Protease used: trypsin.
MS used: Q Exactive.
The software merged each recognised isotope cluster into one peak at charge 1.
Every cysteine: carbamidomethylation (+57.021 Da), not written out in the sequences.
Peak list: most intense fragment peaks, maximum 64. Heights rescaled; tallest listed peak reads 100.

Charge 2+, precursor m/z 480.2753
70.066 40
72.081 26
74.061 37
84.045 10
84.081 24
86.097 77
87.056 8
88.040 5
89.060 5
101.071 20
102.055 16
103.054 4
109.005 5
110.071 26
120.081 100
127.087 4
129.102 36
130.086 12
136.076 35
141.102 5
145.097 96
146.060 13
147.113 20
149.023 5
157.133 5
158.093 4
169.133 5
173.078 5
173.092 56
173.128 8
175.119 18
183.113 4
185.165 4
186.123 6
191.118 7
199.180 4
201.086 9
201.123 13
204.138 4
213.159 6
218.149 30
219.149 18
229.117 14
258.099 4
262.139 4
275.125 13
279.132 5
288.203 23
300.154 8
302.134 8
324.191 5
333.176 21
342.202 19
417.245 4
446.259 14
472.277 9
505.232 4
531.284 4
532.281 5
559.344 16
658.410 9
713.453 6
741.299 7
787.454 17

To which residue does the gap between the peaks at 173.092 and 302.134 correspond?
Between the peaks lies a gap of 129.042, matching glutamate (E), for which the residue mass is 129.043.

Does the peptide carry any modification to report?
Nope.

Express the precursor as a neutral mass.
958.536 Da, found by subtracting 1.00728 from the m/z and multiplying the difference by 2.

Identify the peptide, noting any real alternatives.
1. TAEVLLDAK (confident, 99%)

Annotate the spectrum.
imm(V) 72.081, a1 74.061, imm(E-H2O) 84.045, imm(K-NH3) 84.081, imm(L/I) 86.097, imm(D) 88.040, imm(E) 102.055, y1-H2O 129.102, y1-NH3 130.086, a2 145.097, y1 147.113, b2 173.092, int VL-CO 185.165, int AE 201.086, y2-NH3 201.123, int VL 213.159, y2 218.149, int EV 229.117, int AEV 300.154, b3 302.134, int EVL-H2O 324.191, y3 333.176, int EVL 342.202, y4 446.259, y5 559.344, y6 658.410, y7 787.454

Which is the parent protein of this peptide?
Dystonin (Dst, A0A8I5ZQD4), residues 4202 to 4210 (not unique: other genes encoding it, 1).

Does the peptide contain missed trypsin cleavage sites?
There are none.

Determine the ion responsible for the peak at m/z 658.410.
That peak, m/z 658.410, is y6: the last 6 residues (VLLDAK), charge 1+.